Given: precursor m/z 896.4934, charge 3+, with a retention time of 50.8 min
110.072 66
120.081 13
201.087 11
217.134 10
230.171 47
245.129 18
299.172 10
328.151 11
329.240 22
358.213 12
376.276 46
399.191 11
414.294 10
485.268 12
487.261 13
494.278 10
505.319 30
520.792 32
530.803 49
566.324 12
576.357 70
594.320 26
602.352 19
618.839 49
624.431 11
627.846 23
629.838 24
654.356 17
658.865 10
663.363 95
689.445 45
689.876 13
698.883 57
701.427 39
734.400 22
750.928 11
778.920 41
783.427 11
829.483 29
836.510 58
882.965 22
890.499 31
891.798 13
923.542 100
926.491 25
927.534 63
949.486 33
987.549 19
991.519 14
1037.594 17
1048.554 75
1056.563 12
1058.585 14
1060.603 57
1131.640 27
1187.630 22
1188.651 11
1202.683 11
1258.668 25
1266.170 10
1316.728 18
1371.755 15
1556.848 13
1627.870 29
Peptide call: (tmt)-VC(cam)LVQGTAEALNAAHSFIAEK(tmt) (99%)
Molecular formula: C113[13C]8H197N29[15N]2O35S
Calculated monoisotopic mass: 2686.4518 Da
Mass error: +2.4 ppm
Share of listed intensity explained: 58%
Bonds covered: 18 of 20
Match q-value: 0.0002
Residues whose order the peaks leave open: C2-L3, G6-T7
Ions assigned: 376.276 (y1+) | 505.319 (y2+) | 576.357 (y3+) | 689.445 (y4+) | 836.510 (y5+) | 923.542 (y6+) | 1060.603 (y7+) | 530.803 (y7++) | 1131.640 (y8+) | 566.324 (y8++) | 1202.683 (y9+) | 1316.728 (y10+) | 658.865 (y10++) | 750.928 (y12++) | 329.240 (b1+) | 602.352 (b3+) | 701.427 (b4+) | 829.483 (b5+) | 987.549 (b7+) | 1058.585 (b8+) | 1187.630 (b9+) | 1258.668 (b10+) | 1371.755 (b11+) | 1556.848 (b13+) | 1627.870 (b14+) | 882.965 (b15++) | 926.491 (b16++) | 1056.563 (b18++) | 991.519 (b17-NH3++) | 890.499 (precursor-H2O+++) | 201.087 (int(AE)) | 299.172 (int(ALN)) | 110.072 (Imm-H) | 120.081 (Imm-F) | 230.171 (tag ion)

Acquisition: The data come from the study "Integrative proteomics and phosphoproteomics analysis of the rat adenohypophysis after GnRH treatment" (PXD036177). This sample is of Rattus norvegicus origin. Recorded for this sample: material: adenohypophysis; multiplexed conditions: negative control and GnRH (gonadorelin) treated. Proteins were proteolysed with trypsin. The mass spectrometer used was Q Exactive HF, with HCD as the fragmentation method.